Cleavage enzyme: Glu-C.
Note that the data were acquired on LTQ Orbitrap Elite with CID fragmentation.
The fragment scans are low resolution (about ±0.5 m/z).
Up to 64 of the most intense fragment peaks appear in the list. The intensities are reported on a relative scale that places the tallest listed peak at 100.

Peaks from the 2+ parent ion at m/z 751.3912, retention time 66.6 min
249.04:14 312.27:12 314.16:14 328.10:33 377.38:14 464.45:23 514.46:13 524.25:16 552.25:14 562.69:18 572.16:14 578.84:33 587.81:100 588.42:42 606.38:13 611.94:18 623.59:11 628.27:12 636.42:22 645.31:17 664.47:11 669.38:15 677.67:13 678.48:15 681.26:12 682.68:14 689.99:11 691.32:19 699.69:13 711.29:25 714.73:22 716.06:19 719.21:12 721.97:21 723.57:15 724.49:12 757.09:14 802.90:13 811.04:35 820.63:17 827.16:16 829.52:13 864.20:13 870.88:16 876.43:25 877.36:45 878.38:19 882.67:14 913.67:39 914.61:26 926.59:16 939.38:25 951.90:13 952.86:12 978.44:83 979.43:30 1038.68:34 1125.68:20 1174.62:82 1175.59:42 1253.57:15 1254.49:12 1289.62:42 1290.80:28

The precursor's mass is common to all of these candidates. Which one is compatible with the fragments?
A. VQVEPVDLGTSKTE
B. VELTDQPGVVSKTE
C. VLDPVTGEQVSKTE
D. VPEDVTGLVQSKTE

Chosen: C (VLDPVTGEQVSKTE).

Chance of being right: 99%
Peak labels: 587.81: y11(2+); 978.44: y9; 1174.62: y11; 877.36: y8; 1175.59: y11 iso1; 1289.62: y12; 1038.68: b10; 328.10: b3; 979.43: y9 iso1; 1290.80: y12 iso1; 939.38: b9; 464.45: y4; 1125.68: b11; 691.32: y6; 878.38: y8 iso1; 645.31: y12(2+); 524.25: b5; 1253.57: b12; 249.04: y2; 377.38: y3; 1254.49: b12 iso1; 664.47: b7-H2O